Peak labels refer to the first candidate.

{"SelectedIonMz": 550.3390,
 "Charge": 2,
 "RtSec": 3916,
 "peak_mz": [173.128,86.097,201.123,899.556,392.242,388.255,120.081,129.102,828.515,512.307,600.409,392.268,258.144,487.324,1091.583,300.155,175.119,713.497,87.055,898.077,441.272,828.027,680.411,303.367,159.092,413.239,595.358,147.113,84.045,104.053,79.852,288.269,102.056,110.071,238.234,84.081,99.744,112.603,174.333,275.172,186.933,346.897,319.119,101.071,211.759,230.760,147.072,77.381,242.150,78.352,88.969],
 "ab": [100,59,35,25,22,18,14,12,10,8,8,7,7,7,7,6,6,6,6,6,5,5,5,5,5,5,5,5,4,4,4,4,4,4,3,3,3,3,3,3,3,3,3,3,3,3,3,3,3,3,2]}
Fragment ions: 173.128 (a2), 86.097 (imm. L/I), 201.123 (b2), 899.556 (y8), 388.255 (y3), 129.102 (y1-H2O), 828.515 (y7), 600.409 (y5), 258.144 (y2-NH3), 487.324 (y4), 300.155 (internal-LAD), 713.497 (y6), 441.272 (y8-H2O 2+), 413.239 (internal-LADI), 147.113 (y1), 84.045 (imm. Q-NH3), 84.081 (imm. K-NH3), 275.172 (y2), 101.071 (imm. Q), 242.150 (internal-LQ)
ID: SLADILVLQK
Estimated confidence: confident
Other candidates: n/a
Modified residues: none; Elemental formula: C50H90N12O15; Precursor error: -1.3 ppm; Share of listed intensity explained: 67%; Bond coverage: 8 of 9; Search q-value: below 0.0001

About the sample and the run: Sample source (organism): Schistosoma mansoni. Reanalysis of shotgun proteomics data from dissected esophageal fragments of adult Schistosoma mansoni worms, aimed at characterising esophageal gland proteins (such as MEG proteins) as potential vaccine antigens. The original design compared esophageal fragments with the posterior male body as a reference proteome. The proteins underwent trypsin digestion. The peptides were measured on Q Exactive HF.